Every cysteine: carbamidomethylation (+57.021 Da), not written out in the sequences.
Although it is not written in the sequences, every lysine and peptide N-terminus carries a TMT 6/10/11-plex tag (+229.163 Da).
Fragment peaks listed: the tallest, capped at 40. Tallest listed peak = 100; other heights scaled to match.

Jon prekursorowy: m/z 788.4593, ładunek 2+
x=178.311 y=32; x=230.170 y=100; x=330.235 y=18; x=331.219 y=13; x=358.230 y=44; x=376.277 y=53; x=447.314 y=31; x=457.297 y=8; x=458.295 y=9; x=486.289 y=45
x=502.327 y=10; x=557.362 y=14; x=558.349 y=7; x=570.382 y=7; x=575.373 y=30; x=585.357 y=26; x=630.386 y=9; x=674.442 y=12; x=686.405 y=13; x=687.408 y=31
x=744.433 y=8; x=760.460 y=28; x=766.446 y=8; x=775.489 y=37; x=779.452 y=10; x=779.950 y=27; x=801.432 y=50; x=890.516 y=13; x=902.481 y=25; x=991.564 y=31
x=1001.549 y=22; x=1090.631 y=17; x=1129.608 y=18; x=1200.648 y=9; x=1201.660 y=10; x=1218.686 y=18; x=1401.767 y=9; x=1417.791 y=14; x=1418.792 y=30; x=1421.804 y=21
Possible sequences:
- QQVTDTVQAK (99%)
Formula: C62[13C]8H120N16[15N]2O22; Monoisotopic mass: 1574.9034 Da; Mass error: +0.4 ppm; Backbone bonds with an ion: 9 of 9; Precursor neutral mass: 1574.904 Da; Residues the ladder does not order: none
Identified fragments:
x=178.311 y=32 ?; x=230.170 y=100 cleaved tag; x=330.235 y=18 a1; x=331.219 y=13 ?; x=358.230 y=44 b1; x=376.277 y=53 y1; x=447.314 y=31 y2; x=457.297 y=8 ?; x=458.295 y=9 a2; x=486.289 y=45 b2
x=502.327 y=10 ?; x=557.362 y=14 a3; x=558.349 y=7 y3-NH3; x=570.382 y=7 ?; x=575.373 y=30 y3; x=585.357 y=26 b3; x=630.386 y=9 ?; x=674.442 y=12 y4; x=686.405 y=13 b4; x=687.408 y=31 ?
x=744.433 y=8 ?; x=760.460 y=28 ?; x=766.446 y=8 ?; x=775.489 y=37 y5; x=779.452 y=10 precursor-H2O 2+; x=779.950 y=27 precursor-NH3 2+; x=801.432 y=50 b5; x=890.516 y=13 y6; x=902.481 y=25 b6; x=991.564 y=31 y7
x=1001.549 y=22 b7; x=1090.631 y=17 y8; x=1129.608 y=18 b8; x=1200.648 y=9 b9; x=1201.660 y=10 y9-NH3; x=1218.686 y=18 y9; x=1401.767 y=9 ?; x=1417.791 y=14 ?; x=1418.792 y=30 ?; x=1421.804 y=21 ?

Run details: The sample is from Arabidopsis thaliana. Sample details: strain: Col-4; material: seedlings; genotype: wild type; medium: half-strength Murashige and Skoog, 1% sucrose, agar; fraction: 5. For digestion, trypsin was used. The instrument in this experiment was Orbitrap Fusion Lumos; ions were fragmented by HCD.